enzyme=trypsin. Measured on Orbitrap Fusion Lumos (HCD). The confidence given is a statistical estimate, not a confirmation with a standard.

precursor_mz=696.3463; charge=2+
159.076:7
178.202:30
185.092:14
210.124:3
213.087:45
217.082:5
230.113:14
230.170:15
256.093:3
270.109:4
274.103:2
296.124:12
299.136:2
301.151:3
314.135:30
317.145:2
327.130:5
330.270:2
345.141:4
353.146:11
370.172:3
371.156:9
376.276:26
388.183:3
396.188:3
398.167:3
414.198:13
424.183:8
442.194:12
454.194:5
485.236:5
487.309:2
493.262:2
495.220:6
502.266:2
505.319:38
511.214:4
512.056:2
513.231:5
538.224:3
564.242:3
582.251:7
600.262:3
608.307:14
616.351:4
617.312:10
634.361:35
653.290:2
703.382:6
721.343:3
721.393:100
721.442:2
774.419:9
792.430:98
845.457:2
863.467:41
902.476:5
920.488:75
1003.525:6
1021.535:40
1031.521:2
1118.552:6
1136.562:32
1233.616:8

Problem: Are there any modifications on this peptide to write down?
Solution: Yes, the peptide bears a TMT 6/10/11-plex tag on K12.

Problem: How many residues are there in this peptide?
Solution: Peptide length = 12 residues.

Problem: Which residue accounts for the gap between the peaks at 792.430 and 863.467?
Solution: Difference 71.037, in line with alanine (A) (residue mass 71.037).

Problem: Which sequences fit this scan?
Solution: GTPDTGAASEEK[+229.1629]
Conf.: near certain, 99%

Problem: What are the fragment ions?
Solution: 721.393 is y4, 792.430 is y5, 920.488 is y7, 213.087 is internal PD, 863.467 is y6, 1021.535 is y8, 505.319 is y2, 634.361 is y3, 1136.562 is y9, 314.135 is internal TPD, 376.276 is y1, 230.170 is whole tag, 608.307 is y10-H2O^2, 185.092 is internal PD-CO, 230.113 is internal TGA, 296.124 is internal TPD-H2O, 442.194 is internal PDTGA, 353.146 is b4-H2O, 617.312 is y10^2, 774.419 is y5-H2O, 371.156 is b4, 1233.616 is y10, 582.251 is b7-H2O, 159.076 is b2, 703.382 is y4-H2O, 1003.525 is y8-H2O, 1118.552 is y9-H2O, 513.231 is internal PDTGAA, 902.476 is y7-H2O, 454.194 is b5-H2O, 217.082 is internal DT, 616.351 is y3-H2O, 345.141 is internal DTGA, 511.214 is b6-H2O, 256.093 is internal DTG-H2O, 600.262 is b7, 301.151 is internal TGAA, 274.103 is internal DTG, 487.309 is y2-H2O, 502.266 is y8-H2O^2, 845.457 is y6-H2O, 653.290 is b8-H2O

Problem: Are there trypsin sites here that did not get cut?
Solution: No missed cleavages.

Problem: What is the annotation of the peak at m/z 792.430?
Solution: Ion y5 is the peak at m/z 792.430: the last 5 residues (ASEEK), charge 1+.

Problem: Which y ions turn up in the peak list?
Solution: y1, y2, y3, y4, y5, y6, y7, y8, y9 and y10.